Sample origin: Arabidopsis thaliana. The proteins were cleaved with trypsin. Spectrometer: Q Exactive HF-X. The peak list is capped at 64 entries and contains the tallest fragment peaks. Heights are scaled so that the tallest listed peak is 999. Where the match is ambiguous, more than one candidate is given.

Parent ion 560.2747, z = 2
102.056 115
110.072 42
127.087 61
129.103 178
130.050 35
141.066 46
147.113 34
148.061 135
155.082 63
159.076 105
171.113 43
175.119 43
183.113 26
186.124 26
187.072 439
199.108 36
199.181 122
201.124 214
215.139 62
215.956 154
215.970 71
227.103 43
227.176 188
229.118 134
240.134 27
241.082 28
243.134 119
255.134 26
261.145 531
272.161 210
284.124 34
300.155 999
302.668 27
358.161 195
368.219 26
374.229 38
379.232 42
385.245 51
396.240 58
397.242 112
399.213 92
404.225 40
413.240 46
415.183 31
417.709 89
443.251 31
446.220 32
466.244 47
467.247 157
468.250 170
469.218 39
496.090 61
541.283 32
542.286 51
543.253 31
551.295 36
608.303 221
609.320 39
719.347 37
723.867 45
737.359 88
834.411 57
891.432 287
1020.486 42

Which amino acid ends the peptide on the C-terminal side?
Arginine, i.e. R.

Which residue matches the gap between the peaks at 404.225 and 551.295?
Taking the difference yields 147.070, in agreement with phenylalanine (F), residue mass 147.068.

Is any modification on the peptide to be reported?
None to report.

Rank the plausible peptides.
VEGPEGFQTR
Confidence in the match: almost certain

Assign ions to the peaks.
102.056: imm E
175.119: y1
201.124: a2
229.118: b2
404.225: y3
417.709: y7^2
446.220: y8^2
551.295: y4
719.347: y6-H2O
737.359: y6
834.411: y7
891.432: y8